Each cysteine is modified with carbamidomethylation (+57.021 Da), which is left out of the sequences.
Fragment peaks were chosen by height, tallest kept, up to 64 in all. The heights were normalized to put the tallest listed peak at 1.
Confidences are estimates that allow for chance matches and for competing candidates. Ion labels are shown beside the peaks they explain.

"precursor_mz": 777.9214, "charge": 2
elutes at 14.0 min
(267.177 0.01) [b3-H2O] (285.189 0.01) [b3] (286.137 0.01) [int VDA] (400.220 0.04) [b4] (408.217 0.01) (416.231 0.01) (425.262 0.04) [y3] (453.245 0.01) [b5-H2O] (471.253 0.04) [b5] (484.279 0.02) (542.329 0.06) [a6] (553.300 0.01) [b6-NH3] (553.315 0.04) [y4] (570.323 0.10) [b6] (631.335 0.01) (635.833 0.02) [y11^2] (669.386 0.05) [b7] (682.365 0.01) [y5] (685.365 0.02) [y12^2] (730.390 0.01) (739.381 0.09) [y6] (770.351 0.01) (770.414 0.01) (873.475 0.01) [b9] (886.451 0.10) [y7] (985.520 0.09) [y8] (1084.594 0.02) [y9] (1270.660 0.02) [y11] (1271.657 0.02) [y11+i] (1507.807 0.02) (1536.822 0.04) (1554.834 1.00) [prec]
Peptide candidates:
* GKVDAVVFGEQLHR, 0.99
Mods: none | Calculated mass: 1553.8314 Da | Error: -2.0 ppm | Explained intensity: 92% | Bonds covered: 10 of 13 | Source protein: Dihydroorotase, multifunctional complex type (Amuc_0111, B2ULR2) | Neutral mass: 1553.828 Da

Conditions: Origin (species): Akkermansia muciniphila ATCC BAA-835. Sample details: strain: ATCC BAA-835; treatment: monoculture; medium: BHI base medium; material: cell pellet; time: 24 h. Digested with trypsin. Spectrometer: timsTOF Pro.